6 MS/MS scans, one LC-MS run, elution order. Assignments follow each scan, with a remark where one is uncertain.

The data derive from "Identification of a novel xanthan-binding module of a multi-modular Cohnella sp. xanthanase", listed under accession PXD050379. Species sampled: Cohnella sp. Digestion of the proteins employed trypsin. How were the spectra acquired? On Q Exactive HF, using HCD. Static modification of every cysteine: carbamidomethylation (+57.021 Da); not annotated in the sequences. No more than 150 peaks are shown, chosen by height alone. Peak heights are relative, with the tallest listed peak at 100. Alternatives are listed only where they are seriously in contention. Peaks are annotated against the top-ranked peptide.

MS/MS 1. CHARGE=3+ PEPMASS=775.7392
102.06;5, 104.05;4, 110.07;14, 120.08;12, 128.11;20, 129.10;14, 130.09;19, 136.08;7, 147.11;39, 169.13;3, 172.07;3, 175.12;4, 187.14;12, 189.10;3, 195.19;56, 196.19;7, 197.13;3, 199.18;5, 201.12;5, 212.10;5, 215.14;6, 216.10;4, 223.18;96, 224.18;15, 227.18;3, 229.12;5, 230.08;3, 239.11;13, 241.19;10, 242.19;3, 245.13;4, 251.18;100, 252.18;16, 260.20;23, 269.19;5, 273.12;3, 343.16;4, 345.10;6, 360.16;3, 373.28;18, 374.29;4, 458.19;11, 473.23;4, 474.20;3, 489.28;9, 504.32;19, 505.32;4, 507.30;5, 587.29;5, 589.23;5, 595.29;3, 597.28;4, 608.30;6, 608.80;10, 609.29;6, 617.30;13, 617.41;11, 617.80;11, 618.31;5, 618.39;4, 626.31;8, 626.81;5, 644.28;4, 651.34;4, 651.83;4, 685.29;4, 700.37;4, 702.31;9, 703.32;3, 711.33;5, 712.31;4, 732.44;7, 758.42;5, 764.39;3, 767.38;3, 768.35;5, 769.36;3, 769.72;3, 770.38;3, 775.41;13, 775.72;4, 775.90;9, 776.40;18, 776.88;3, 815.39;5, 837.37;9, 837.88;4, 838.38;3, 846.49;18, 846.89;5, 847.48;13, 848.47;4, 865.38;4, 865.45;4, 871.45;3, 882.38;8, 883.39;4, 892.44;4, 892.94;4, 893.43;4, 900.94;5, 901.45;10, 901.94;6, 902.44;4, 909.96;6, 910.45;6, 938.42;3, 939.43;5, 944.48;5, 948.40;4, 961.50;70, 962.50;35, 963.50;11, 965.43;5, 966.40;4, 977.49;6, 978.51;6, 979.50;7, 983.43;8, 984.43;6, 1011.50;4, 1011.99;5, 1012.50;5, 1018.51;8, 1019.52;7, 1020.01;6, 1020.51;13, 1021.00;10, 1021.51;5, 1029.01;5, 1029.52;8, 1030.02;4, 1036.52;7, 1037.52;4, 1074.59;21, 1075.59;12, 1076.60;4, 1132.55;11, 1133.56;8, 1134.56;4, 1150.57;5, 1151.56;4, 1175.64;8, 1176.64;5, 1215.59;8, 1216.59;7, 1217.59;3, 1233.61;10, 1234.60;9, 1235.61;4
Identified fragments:
m/z 251.18: b2-H2O
m/z 961.50: y8
m/z 147.11: y1
m/z 962.50: y8 iso1
m/z 260.20: y2
m/z 1074.59: y9
m/z 128.11: a1
m/z 504.32: y4
m/z 130.09: y1-NH3
m/z 846.49: y7
m/z 373.28: y3
m/z 252.18: b2-H2O iso1
m/z 129.10: y1-H2O
m/z 110.07: immonium H
m/z 239.11: internal-TH
m/z 617.30: b11-H2O++
m/z 1020.51: y18-NH3++
m/z 1075.59: y9 iso1
m/z 187.14: y3++
m/z 120.08: immonium F
m/z 617.80: b11-H2O++ iso1
m/z 963.50: y8 iso2
m/z 617.41: y5
m/z 458.19: internal-LDND
m/z 1132.55: b10-H2O
m/z 241.19: a2
m/z 1021.00: y18-NH3++ iso1
m/z 901.45: y16-NH3++
m/z 1233.61: b11-H2O
m/z 1234.60: b11-H2O iso1
m/z 489.28: b4-H2O
m/z 1029.52: y18++ iso1
m/z 1018.51: b9-H2O
m/z 626.31: b11++
m/z 1175.64: y10
m/z 1133.56: b10-H2O iso1
m/z 732.44: y6
m/z 979.50: b8
m/z 1036.52: b9
m/z 1019.52: b9-H2O iso1
m/z 215.14: internal-IT
m/z 345.10: internal-DND
m/z 1020.01: y18-H2O++
m/z 909.96: y16++
m/z 910.45: y16++ iso1
m/z 1150.57: b10
m/z 1029.01: y18++
m/z 212.10: internal-PN
m/z 1021.51: y18-NH3++ iso2
m/z 229.12: internal-LD
m/z 269.19: b2
m/z 199.18: internal-LI-CO
m/z 626.81: b11++ iso1
m/z 944.48: y8-NH3
m/z 201.12: internal-LD-CO
m/z 507.30: b4
m/z 900.94: y16-H2O++
m/z 1176.64: y10 iso1
m/z 1030.02: y18++ iso2
m/z 343.16: internal-LDN
m/z 1076.60: y9 iso2
m/z 505.32: y4 iso1
m/z 1235.61: b11-H2O iso2
m/z 245.13: internal-IM
m/z 644.28: internal-PNFNGN
m/z 865.45: b7
m/z 216.10: internal-NT
m/z 1037.52: b9 iso1
m/z 104.05: immonium M
m/z 700.37: b6-H2O
m/z 374.29: y3 iso1
m/z 1134.56: b10-H2O iso2
m/z 1151.56: b10 iso1
m/z 230.08: internal-DN
m/z 273.12: internal-GNT
m/z 769.72: parent-H2O+++
m/z 227.18: internal-LI
m/z 172.07: internal-NG
m/z 197.13: internal-IT-H2O
m/z 360.16: internal-DIM
m/z 474.20: internal-NDIM
Proposed peptides:
1. [Acetyl]-IITHPNFNGNTLDNDIMLIK - leaning, 75%

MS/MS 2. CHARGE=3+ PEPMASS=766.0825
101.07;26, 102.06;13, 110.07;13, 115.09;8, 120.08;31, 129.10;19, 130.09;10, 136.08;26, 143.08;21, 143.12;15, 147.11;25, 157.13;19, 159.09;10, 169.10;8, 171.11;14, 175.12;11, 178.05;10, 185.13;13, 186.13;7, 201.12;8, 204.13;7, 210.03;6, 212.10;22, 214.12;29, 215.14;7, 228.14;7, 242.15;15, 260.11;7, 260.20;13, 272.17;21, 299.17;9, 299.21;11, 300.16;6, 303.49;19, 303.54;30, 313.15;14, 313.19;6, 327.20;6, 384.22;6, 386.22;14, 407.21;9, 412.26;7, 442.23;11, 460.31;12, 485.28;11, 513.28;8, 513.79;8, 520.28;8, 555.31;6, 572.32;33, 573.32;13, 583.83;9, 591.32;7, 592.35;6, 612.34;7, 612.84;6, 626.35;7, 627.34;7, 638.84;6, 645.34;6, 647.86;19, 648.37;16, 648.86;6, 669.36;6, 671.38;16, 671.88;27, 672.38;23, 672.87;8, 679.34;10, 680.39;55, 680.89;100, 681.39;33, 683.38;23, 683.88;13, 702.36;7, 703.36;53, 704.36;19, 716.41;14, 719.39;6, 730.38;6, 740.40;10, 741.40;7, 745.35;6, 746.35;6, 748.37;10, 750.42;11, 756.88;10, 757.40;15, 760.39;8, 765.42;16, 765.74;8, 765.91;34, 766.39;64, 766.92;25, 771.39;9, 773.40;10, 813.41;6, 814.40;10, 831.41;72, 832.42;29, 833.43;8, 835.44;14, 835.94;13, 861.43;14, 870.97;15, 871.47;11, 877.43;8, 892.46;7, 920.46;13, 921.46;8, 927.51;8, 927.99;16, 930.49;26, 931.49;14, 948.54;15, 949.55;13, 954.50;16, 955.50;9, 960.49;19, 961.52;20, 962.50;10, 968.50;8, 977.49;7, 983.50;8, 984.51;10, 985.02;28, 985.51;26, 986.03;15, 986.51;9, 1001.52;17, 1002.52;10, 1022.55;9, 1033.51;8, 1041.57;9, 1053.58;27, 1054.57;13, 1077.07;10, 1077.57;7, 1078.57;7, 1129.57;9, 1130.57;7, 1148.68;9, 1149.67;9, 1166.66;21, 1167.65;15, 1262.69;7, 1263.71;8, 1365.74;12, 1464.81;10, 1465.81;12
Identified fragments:
m/z 831.41: y7
m/z 703.36: y6
m/z 572.32: y5
m/z 214.12: b3
m/z 832.42: y7 iso1
m/z 985.02: y18++
m/z 1053.58: b11
m/z 671.88: y12++ iso1
m/z 985.51: y18++ iso1
m/z 101.07: immonium Q
m/z 930.49: y8
m/z 683.38: b8
m/z 1166.66: b12
m/z 272.17: y2
m/z 143.08: b2
m/z 704.36: y6 iso1
m/z 647.86: b13++
m/z 1001.52: y9
m/z 648.37: b13++ iso1
m/z 954.50: b10
m/z 671.38: y12++
m/z 870.97: y16++
m/z 1167.65: b12 iso1
m/z 242.15: internal-LAG
m/z 931.49: y8 iso1
m/z 835.44: y15++
m/z 386.22: y3
m/z 835.94: y15++ iso1
m/z 573.32: y5 iso1
m/z 1465.81: b15 iso1
m/z 1365.74: b14
m/z 175.12: y1
m/z 871.47: y16++ iso1
m/z 442.23: b5
m/z 299.21: a4
m/z 485.28: y4
m/z 814.40: y7-NH3
m/z 1002.52: y9 iso1
m/z 1077.07: y20++
m/z 984.51: y9-NH3
m/z 1464.81: b15
m/z 299.17: internal-QAV
m/z 583.83: b12++
m/z 407.21: y7-H2O++
m/z 1041.57: y19++
m/z 1129.57: y10
m/z 955.50: b10 iso1
m/z 115.09: a2
m/z 983.50: y9-H2O
m/z 927.51: y17++
m/z 833.43: y7 iso2
m/z 1130.57: y10 iso1
m/z 412.26: internal-VLQA
m/z 626.35: b7
m/z 186.13: a3
m/z 1077.57: y20++ iso1
m/z 555.31: b6
m/z 327.20: b4
m/z 813.41: y7-H2O
m/z 300.16: internal-AID
m/z 313.19: internal-LQA
Proposed peptides:
1. AAAIDLAGRDVLQAVQMSVNPR isolated at M+1 - confident, 99%

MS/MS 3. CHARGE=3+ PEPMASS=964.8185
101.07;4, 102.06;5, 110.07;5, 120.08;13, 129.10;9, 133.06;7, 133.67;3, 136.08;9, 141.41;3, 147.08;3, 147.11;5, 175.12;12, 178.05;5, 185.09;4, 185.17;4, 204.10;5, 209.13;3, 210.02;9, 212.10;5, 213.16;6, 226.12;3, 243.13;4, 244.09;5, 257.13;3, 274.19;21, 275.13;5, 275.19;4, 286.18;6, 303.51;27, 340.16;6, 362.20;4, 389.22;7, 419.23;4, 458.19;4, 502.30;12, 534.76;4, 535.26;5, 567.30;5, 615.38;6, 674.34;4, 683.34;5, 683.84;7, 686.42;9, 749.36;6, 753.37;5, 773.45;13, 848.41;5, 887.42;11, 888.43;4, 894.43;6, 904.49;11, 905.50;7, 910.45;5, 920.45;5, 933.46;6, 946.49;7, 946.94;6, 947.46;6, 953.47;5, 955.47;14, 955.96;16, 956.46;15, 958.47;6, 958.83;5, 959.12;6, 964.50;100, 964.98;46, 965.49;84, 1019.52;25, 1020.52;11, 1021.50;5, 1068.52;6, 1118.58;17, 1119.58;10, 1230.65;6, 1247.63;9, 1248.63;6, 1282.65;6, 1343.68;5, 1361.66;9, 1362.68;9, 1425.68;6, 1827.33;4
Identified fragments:
m/z 1019.52: y9
m/z 274.19: y2
m/z 1118.58: y10
m/z 773.45: y7
m/z 120.08: immonium F
m/z 175.12: y1
m/z 502.30: y4
m/z 904.49: y8
m/z 887.42: b16++
m/z 1020.52: y9 iso1
m/z 1119.58: y10 iso1
m/z 686.42: y6
m/z 1361.66: y12
m/z 1247.63: y11
m/z 683.84: b13-NH3++
m/z 389.22: y3
m/z 1068.52: b10
m/z 213.16: b2
m/z 615.38: y5
m/z 1248.63: y11 iso1
m/z 1282.65: b12
m/z 958.47: parent-H2O+++
m/z 1021.50: y18++
m/z 110.07: immonium H
m/z 102.06: immonium E
m/z 244.09: internal-NE
m/z 1343.68: y12-H2O
m/z 683.34: b13-H2O++
m/z 101.07: immonium Q
m/z 534.76: b10++
m/z 458.19: internal-NEVD
m/z 185.17: a2
m/z 275.19: y2 iso1
Proposed peptides:
1. LVEAQHTAAM[Oxidation]LTTFNEVDMSAILDVR isolated at M+1 - confident, 98%

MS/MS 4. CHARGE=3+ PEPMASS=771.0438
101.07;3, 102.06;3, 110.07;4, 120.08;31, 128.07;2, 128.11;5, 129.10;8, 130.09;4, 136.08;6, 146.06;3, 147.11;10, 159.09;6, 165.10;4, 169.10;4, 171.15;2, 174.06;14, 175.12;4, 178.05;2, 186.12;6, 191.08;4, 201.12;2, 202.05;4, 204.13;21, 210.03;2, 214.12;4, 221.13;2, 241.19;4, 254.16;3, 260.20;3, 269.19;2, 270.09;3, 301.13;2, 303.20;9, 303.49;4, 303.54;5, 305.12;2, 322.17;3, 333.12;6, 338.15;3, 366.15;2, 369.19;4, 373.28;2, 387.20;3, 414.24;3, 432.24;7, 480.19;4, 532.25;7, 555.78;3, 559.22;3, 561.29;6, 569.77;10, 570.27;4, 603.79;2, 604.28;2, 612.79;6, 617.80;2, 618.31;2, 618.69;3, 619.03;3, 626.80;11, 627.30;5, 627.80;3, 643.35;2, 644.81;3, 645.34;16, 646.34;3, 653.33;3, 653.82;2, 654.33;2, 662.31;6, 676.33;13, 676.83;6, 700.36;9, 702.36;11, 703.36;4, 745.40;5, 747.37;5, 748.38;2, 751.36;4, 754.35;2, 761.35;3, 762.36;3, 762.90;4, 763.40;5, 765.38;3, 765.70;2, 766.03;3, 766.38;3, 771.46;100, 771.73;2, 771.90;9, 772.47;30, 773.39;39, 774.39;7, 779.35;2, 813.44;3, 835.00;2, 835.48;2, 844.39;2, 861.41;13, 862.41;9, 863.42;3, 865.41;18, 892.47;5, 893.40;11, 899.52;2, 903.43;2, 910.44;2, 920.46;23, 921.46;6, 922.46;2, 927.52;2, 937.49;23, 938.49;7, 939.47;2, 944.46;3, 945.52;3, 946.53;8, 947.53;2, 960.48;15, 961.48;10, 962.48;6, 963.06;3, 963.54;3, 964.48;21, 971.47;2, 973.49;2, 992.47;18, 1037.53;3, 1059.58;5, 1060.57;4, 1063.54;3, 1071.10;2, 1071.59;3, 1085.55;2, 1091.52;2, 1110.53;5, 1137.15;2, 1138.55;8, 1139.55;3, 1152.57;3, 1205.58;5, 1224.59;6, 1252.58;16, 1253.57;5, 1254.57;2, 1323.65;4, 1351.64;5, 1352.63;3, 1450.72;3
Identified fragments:
m/z 773.39: b7
m/z 120.08: immonium F
m/z 920.46: b8
m/z 204.13: y2
m/z 645.34: b5
m/z 1252.58: b10
m/z 960.48: y8
m/z 861.41: y7
m/z 676.33: b11++
m/z 626.80: b10++
m/z 702.36: b6
m/z 961.48: y8 iso1
m/z 147.11: y1
m/z 569.77: b9++
m/z 862.41: y7 iso1
m/z 303.20: y3
m/z 129.10: y1-H2O
m/z 1138.55: b9
m/z 532.25: b4
m/z 432.24: y4
m/z 774.39: b7 iso1
m/z 136.08: immonium Y
m/z 186.12: y2-H2O
m/z 676.83: b11++ iso1
m/z 921.46: b8 iso1
m/z 962.48: y8 iso2
m/z 333.12: internal-W[Dioxidation]N
m/z 561.29: y5
m/z 159.09: immonium W
m/z 1253.57: b10 iso1
m/z 745.40: a7
m/z 747.37: y6
m/z 892.47: a8
m/z 627.30: b10++ iso1
m/z 1351.64: b11
m/z 214.12: internal-NV
m/z 130.09: y1-NH3
m/z 1323.65: a11
m/z 369.19: b3
m/z 570.27: b9++ iso1
m/z 703.36: b6 iso1
m/z 480.19: internal-FW[Dioxidation]N
m/z 627.80: b10++ iso2
m/z 1139.55: b9 iso1
m/z 254.16: b2
m/z 387.20: b7++
m/z 338.15: internal-FW[Dioxidation]-CO
m/z 102.06: immonium E
m/z 765.38: parent-NH3+++
m/z 646.34: b5 iso1
m/z 761.35: y12-NH3++
m/z 1450.72: b12
m/z 414.24: y4-H2O
m/z 844.39: y7-NH3
m/z 305.12: internal-W[Dioxidation]N-CO
m/z 301.13: internal-NW
m/z 366.15: internal-FW[Dioxidation]
m/z 1254.57: b10 iso2
m/z 903.43: b8-NH3
Proposed peptides:
1. RPDYIGAFW[Dioxidation]NVVNWEEVGK - fairly confident, 90%

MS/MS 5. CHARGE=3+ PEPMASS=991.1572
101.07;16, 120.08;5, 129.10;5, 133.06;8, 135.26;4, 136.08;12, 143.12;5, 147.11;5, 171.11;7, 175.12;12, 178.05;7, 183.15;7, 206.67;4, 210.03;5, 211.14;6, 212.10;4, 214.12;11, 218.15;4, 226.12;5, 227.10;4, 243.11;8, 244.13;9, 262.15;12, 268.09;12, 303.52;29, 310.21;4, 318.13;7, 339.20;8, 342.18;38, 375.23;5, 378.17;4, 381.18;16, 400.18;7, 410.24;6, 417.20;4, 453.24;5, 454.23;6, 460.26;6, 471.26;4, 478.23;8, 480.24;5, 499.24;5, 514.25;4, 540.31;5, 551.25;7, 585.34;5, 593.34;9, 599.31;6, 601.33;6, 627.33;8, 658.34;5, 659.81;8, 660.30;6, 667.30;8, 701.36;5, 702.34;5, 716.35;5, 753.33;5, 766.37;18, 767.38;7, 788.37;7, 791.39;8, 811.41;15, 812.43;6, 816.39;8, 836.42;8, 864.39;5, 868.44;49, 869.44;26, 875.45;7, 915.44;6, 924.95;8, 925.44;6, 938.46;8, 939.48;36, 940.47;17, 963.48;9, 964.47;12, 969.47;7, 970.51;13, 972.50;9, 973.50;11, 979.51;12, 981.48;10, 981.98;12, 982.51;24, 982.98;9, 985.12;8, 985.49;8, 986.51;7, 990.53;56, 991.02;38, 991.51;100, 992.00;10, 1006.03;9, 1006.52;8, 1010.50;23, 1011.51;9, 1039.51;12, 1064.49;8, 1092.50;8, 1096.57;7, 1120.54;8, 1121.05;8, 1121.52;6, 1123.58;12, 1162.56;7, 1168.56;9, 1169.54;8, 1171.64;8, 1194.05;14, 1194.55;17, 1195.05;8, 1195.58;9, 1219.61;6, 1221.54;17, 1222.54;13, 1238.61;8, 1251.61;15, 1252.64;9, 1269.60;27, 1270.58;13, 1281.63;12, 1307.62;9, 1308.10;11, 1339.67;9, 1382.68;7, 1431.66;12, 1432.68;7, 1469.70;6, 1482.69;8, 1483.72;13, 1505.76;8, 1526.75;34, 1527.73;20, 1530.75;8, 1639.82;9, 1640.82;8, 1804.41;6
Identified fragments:
m/z 868.44: y8
m/z 939.48: y9
m/z 869.44: y8 iso1
m/z 1010.50: y10
m/z 1221.54: b10
m/z 940.47: y9 iso1
m/z 811.41: y7
m/z 1222.54: b10 iso1
m/z 1123.58: y11
m/z 136.08: immonium Y
m/z 175.12: y1
m/z 1431.66: b12
m/z 262.15: y2
m/z 1011.51: y10 iso1
m/z 1339.67: y13
m/z 593.34: y5
m/z 1092.50: b9
m/z 1530.75: b13
m/z 627.33: internal-PIVTTD
m/z 816.39: b14++
m/z 659.81: b11++
m/z 1238.61: y12
m/z 1432.68: b12 iso1
m/z 875.45: y17++
m/z 318.13: internal-TTD
m/z 915.44: b16-H2O++
m/z 120.08: immonium F
m/z 375.23: y3
m/z 864.39: b7
m/z 716.35: b12++
m/z 417.20: internal-VTTD
m/z 310.21: internal-PIV
m/z 378.17: internal-DYV
Proposed peptides:
1. YDYVSHVVEEPIVTTDLAAGSMFAISR isolated at M+1 - confident, 99%

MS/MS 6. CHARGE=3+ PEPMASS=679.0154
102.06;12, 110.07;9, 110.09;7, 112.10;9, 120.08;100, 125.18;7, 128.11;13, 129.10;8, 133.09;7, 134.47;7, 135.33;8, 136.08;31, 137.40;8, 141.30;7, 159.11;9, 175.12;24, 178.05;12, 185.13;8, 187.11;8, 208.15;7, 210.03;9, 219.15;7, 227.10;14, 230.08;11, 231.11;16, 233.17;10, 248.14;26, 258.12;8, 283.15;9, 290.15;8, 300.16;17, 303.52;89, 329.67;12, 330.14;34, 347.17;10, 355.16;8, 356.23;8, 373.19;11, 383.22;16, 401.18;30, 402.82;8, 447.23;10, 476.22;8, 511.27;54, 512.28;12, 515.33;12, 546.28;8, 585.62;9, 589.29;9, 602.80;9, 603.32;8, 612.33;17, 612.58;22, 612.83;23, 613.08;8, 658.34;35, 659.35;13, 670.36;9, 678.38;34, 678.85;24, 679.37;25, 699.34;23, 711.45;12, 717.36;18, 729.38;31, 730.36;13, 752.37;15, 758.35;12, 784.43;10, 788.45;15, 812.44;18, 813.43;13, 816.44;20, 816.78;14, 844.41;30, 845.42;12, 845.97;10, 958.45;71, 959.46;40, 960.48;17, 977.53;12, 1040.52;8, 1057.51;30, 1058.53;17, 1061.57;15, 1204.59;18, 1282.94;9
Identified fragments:
m/z 120.08: immonium F
m/z 958.45: y9
m/z 511.27: y5
m/z 959.46: y9 iso1
m/z 658.34: y6
m/z 330.14: b3-NH3
m/z 729.38: y7
m/z 1057.51: y10
m/z 401.18: b4-NH3
m/z 844.41: y8
m/z 248.14: a2
m/z 175.12: y1
m/z 699.34: b7-H2O
m/z 812.44: b8-H2O
m/z 1204.59: y11
m/z 717.36: b7
m/z 960.48: b9-NH3
m/z 300.16: internal-LAD
m/z 383.22: y3
m/z 752.37: y14++
m/z 659.35: y6 iso1
m/z 813.43: b8-NH3
m/z 512.28: y5 iso1
m/z 329.67: y6++
m/z 977.53: b9
m/z 230.08: internal-ND
m/z 447.23: internal-ADLF
m/z 347.17: b3
m/z 110.07: immonium H
m/z 602.80: y11++
m/z 258.12: b2-H2O
m/z 290.15: internal-FAA
m/z 476.22: internal-FVND
m/z 185.13: internal-AL
Proposed peptides:
1. QFAALADLFVNDAFGAAHR isolated at M+1 - confident, 99%